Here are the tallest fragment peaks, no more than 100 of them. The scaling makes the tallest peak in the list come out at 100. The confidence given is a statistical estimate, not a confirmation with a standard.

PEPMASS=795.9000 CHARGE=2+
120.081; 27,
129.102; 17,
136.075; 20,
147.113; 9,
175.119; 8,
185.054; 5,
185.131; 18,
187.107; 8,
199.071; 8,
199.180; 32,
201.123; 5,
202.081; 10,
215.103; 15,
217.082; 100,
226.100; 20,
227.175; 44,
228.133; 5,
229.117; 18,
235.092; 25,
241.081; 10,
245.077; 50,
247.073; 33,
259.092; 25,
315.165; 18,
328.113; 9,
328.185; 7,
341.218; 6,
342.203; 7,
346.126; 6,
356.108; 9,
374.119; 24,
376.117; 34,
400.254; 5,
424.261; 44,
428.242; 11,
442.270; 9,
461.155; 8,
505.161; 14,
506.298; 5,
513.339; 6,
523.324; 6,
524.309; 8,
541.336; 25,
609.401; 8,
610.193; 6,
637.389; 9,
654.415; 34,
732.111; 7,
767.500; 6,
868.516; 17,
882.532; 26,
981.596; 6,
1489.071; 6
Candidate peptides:
#1 ILLSNILDVMDEES	99%
Mods: none; Elemental formula: C68H115N15O26S; Monoisotopic mass: 1589.7858 Da; Intensity explained: 52%; Bonds covered: 7 of 13; Taxon: Homo sapiens
Fragment ions: 235.092 y2, 610.193 y5, 227.175 b2, 541.336 b5, 654.415 b6, 767.500 b7, 882.532 b8, 981.596 b9, 217.082 y2-H2O, 346.126 y3-H2O, 461.155 y4-H2O, 523.324 b5-H2O, 524.309 b5-NH3, 637.389 b6-NH3, 199.180 a2, 513.339 a5, 315.165 int(LSN), 328.185 int(LDV), 341.218 int(NIL), 342.203 int(ILD), 356.108 int(DEE-H2O), 374.119 int(DEE), 376.117 int(MDE), 505.161 int(MDEE)

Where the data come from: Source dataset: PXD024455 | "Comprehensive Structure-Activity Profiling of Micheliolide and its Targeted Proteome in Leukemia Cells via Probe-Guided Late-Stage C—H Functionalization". Source species: Homo sapiens. Sample conditions: strain: M9-ENL1; material: cell lysate; extract: neutravidin pull-down with biotinylated micheliolide probe. The protease used was trypsin. The spectra come from Q Exactive Plus, and fragmentation was by HCD.